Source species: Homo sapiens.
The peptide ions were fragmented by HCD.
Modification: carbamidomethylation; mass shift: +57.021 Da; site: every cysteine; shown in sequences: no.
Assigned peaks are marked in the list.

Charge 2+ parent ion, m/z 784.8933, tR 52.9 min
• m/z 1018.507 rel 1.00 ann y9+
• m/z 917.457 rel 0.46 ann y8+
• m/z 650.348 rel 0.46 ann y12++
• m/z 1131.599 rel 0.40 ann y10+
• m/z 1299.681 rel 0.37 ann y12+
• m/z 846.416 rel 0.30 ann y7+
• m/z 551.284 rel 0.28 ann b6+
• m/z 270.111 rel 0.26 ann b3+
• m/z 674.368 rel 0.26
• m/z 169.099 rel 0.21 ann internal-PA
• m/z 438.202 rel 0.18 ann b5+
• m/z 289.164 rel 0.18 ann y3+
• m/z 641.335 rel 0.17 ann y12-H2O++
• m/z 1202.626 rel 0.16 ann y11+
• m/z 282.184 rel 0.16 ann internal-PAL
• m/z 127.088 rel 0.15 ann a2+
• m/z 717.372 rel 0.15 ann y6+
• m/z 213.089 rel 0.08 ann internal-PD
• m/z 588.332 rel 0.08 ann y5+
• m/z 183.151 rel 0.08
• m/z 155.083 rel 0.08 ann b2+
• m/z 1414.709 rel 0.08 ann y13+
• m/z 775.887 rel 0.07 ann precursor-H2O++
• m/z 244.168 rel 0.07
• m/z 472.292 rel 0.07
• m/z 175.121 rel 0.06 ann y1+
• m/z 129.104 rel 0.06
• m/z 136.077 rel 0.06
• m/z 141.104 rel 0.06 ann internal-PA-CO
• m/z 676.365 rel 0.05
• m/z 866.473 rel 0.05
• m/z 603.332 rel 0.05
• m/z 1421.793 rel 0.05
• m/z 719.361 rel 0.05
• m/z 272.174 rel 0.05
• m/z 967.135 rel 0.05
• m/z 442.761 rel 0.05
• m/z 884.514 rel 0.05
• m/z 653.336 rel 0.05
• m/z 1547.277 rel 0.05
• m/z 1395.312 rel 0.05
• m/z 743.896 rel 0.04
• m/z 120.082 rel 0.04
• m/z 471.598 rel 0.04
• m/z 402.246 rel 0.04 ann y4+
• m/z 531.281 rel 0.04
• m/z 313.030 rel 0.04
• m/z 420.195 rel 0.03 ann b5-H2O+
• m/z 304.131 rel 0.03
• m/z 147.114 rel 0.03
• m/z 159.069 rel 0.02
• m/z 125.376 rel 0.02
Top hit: GPDPALTAEEWLGGR (99%)
Mods: none
Chemical formula: C69H105N19O23
Calculated monoisotopic mass: 1567.7631 Da
Precursor error: +5.7 ppm
Bonds covered: 12 of 14
Protein: Coronin-1A (CORO1A, P31146)
Location: 369-383
Organism: Homo sapiens
Measured neutral mass: 1567.772 Da